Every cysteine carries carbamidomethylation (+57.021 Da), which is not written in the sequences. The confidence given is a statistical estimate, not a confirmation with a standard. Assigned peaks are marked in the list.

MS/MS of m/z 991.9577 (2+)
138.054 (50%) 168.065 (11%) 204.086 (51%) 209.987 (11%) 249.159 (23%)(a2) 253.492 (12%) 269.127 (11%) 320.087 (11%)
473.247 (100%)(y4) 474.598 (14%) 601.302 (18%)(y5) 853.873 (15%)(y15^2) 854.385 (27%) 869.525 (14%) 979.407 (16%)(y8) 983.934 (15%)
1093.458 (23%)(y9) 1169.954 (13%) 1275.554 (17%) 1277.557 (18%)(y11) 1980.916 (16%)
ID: YIKDEGALNSCMQPSNR
Assignment confidence: 0.90
Also possible: n/a
Elemental formula: C81H131N25O29S2
Precursor mass error: +1.1 ppm
Matched intensity: 44%
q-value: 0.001
Source protein: FZ domain-containing protein (TRIADDRAFT_61336, B3SAP9)
Neutral mass: 1981.901 Da
Stretches of unproven order: Y1-I2, K3-G6, A7-L8, S10-M12, P14-R17

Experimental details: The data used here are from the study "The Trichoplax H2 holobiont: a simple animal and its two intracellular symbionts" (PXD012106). Source species: Trichoplax sp. H2. Conditions of this sample: material: whole animals. Protein cleavage by trypsin. The spectra come from Q Exactive, and fragmentation was by HCD.